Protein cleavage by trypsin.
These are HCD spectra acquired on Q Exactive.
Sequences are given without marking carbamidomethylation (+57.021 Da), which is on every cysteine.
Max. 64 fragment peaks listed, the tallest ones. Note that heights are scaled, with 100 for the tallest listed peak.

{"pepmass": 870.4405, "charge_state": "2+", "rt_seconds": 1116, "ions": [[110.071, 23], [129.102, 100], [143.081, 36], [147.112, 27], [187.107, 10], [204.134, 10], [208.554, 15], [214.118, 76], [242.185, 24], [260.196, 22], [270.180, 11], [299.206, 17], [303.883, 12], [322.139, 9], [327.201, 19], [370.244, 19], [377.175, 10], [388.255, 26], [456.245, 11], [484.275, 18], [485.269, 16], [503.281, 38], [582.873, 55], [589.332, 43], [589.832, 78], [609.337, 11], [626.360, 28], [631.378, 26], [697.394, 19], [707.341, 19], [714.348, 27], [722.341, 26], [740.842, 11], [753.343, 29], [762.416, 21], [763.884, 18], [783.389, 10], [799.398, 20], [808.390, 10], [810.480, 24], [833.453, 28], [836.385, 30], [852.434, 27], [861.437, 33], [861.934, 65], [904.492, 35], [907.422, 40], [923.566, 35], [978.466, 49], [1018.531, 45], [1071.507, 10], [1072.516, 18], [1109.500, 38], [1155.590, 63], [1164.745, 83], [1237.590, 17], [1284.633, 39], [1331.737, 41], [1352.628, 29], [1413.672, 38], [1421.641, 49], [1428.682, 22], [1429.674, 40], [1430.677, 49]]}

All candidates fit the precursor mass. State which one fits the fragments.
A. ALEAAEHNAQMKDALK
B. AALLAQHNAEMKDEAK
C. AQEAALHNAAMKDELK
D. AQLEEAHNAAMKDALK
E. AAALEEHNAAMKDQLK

Option: E; peptide: AAALEEHNAAMKDQLK.

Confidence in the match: firm, 99%
Annotation: 147.11 is y(1)+; 260.20 is y(2)+; 388.26 is y(3)+; 503.28 is y(4)+; 631.38 is y(5)+; 762.42 is y(6)+; 833.45 is y(7)+; 904.49 is y(8)+; 1018.53 is y(9)+; 1155.59 is y(10)+; 1284.63 is y(11)+; 1413.67 is y(12)+; 707.34 is y(12)++; 763.88 is y(13)++; 799.40 is y(14)++; 143.08 is b(2)+; 214.12 is b(3)+; 327.20 is b(4)+; 456.25 is b(5)+; 722.34 is b(7)+; 836.39 is b(8)+; 907.42 is b(9)+; 978.47 is b(10)+; 1109.50 is b(11)+; 1237.59 is b(12)+; 1352.63 is b(13)+; 740.84 is b(14)++; 129.10 is y(1)-H2O+; 242.19 is y(2)-H2O+; 370.24 is y(3)-H2O+; 485.27 is y(4)-H2O+; 299.21 is a(4)+; 808.39 is a(8)+; 861.44 is parent-H2O++; 110.07 is H immonium; 861.93 is parent-H2O++ isotope